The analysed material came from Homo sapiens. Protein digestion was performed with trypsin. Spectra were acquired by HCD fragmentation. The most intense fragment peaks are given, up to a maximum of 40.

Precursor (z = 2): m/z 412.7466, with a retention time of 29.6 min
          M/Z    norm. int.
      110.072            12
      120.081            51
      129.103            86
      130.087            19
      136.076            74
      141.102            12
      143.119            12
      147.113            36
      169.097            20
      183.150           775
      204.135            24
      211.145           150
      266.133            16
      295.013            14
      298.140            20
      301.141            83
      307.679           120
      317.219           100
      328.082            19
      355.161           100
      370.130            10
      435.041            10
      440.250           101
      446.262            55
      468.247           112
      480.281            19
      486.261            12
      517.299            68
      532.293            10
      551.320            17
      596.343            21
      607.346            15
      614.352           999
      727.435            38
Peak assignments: [(147.113, "y1"), (317.219, "y3"), (446.262, "y4"), (517.299, "y5"), (614.352, "y6"), (307.679, "y6++"), (727.435, "y7"), (211.145, "b2"), (129.103, "y1-H2O"), (130.087, "y1-NH3"), (596.343, "y6-H2O"), (183.150, "a2"), (141.102, "int. PA-CO"), (169.097, "int. PA"), (298.140, "int. PAE"), (355.161, "int. PAEG"), (468.247, "int. PAEGI")]
Best match: PIPAEGIK 99%
Share of listed intensity explained: 85% | Bonds covered: 6 of 7 | Protein: Aryl hydrocarbon receptor (AHR, P35869) | Protein's organism: Homo sapiens